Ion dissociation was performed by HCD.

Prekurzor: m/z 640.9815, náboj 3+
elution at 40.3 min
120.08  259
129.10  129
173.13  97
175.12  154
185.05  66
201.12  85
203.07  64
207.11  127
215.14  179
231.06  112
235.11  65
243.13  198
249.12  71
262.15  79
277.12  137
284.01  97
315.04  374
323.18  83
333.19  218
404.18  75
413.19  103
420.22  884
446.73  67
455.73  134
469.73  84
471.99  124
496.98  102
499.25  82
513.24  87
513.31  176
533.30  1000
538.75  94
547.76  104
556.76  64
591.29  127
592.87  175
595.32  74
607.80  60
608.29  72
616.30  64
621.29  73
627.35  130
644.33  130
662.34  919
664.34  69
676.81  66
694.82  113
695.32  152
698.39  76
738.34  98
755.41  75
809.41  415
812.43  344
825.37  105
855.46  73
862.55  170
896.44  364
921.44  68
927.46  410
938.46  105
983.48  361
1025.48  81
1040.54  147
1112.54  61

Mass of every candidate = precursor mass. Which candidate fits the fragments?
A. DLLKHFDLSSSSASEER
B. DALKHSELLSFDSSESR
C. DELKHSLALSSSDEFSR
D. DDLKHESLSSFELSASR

Candidate D: DDLKHESLSSFELSASR. Ion matches (b and y): 1 for A, 2 for B, 2 for C and 19 for D.

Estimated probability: 99%
Fragment ions: 175.12 (y1), 262.15 (y2), 333.19 (y3), 420.22 (y4), 533.30 (y5), 662.34 (y6), 809.41 (y7), 896.44 (y8), 983.48 (y9), 231.06 (b2), 738.34 (b6), 825.37 (b7), 413.19 (b7^2+), 938.46 (b8), 469.73 (b8^2+), 1025.48 (b9), 513.24 (b9^2+), 556.76 (b10^2+), 694.82 (b12^2+), 644.33 (y6-H2O), 591.29 (b5-H2O), 404.18 (b7-H2O^2+), 547.76 (b10-H2O^2+), 621.29 (b11-H2O^2+), 203.07 (a2), 173.13 (int. SL-CO), 201.12 (int. SL), 207.11 (int. SF-CO), 215.14 (int. EL-CO), 235.11 (int. SF), 243.13 (int. EL), 249.12 (int. FE-CO), 277.12 (int. FE), 120.08 (Imm-F), 695.32 (b12^2+ M+1)